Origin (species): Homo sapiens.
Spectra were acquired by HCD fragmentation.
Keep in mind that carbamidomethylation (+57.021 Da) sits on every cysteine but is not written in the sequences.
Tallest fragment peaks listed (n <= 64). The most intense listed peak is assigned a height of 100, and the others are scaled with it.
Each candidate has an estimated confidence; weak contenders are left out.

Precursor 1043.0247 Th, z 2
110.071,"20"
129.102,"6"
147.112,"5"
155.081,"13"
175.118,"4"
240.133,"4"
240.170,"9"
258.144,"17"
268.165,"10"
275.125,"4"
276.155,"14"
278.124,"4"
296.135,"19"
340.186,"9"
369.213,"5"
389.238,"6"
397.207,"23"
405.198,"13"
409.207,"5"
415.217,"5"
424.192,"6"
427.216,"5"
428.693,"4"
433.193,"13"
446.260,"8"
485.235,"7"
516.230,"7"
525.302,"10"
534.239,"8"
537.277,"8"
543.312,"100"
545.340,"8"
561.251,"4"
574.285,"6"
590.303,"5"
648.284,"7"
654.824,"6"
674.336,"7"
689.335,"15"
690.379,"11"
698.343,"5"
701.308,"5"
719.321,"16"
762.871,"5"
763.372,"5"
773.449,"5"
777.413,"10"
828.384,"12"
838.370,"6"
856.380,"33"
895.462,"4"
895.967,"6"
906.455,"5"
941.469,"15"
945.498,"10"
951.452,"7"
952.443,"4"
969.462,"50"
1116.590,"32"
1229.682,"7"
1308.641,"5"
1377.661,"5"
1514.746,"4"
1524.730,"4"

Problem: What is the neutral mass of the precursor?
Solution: Taking the proton mass 1.00728 off the m/z and then multiplying by 2 gives 2084.035 Da.

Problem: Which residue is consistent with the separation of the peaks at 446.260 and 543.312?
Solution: Peak-to-peak difference 97.052; matches proline (P), residue mass 97.053.

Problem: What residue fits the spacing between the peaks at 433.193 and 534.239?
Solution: A residue mass of 101.048, that of threonine (T), matches the observed gap of 101.046.

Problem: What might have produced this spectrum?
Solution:
- TGHHTNAHLPLESFPGIEK: near certain, 99%

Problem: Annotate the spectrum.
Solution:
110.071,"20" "Imm-H"
129.102,"6" "y(1)-18"
147.112,"5" "y(1)"
155.081,"13" "internal PG"
175.118,"4" "unassigned"
240.133,"4" "unassigned"
240.170,"9" "unassigned"
258.144,"17" "y(2)-18"
268.165,"10" "internal PGI"
275.125,"4" "internal HH"
276.155,"14" "y(2)"
278.124,"4" "b(3)-18"
296.135,"19" "b(3)"
340.186,"9" "internal PLE"
369.213,"5" "unassigned"
389.238,"6" "y(3)"
397.207,"23" "internal PGIE"
405.198,"13" "a(4)"
409.207,"5" "unassigned"
415.217,"5" "unassigned"
424.192,"6" "internal HTNA"
427.216,"5" "internal PLES"
428.693,"4" "unassigned"
433.193,"13" "b(4)"
446.260,"8" "y(4)"
485.235,"7" "b(9)(2+)"
516.230,"7" "b(5)-18"
525.302,"10" "y(5)-18"
534.239,"8" "b(5)"
537.277,"8" "unassigned"
543.312,"100" "y(5)"
545.340,"8" "unassigned"
561.251,"4" "unassigned"
574.285,"6" "internal PLESF"
590.303,"5" "b(11)(2+)"
648.284,"7" "b(6)"
654.824,"6" "b(12)(2+)"
674.336,"7" "unassigned"
689.335,"15" "b(13)-18(2+)"
690.379,"11" "y(6)"
698.343,"5" "b(13)(2+)"
701.308,"5" "b(7)-18"
719.321,"16" "b(7)"
762.871,"5" "b(14)-18(2+)"
763.372,"5" "b(14)-18(2+)+i"
773.449,"5" "unassigned"
777.413,"10" "y(7)"
828.384,"12" "a(8)"
838.370,"6" "b(8)-18"
856.380,"33" "b(8)"
895.462,"4" "y(16)(2+)"
895.967,"6" "y(16)(2+)+i"
906.455,"5" "y(8)"
941.469,"15" "a(9)"
945.498,"10" "unassigned"
951.452,"7" "b(9)-18"
952.443,"4" "b(9)-17"
969.462,"50" "b(9)"
1116.590,"32" "y(10)"
1229.682,"7" "y(11)"
1308.641,"5" "b(12)"
1377.661,"5" "b(13)-18"
1514.746,"4" "unassigned"
1524.730,"4" "b(14)-18"

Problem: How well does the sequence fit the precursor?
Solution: Since the calculated m/z is 1043.0292, the error works out to -4.4 ppm.

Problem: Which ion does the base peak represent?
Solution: Peak m/z 543.312 -> y(5): the last 5 residues (PGIEK), charge 1+.

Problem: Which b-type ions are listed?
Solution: b3, b4, b5, b6, b7, b8, b9, b11, b12 and b13.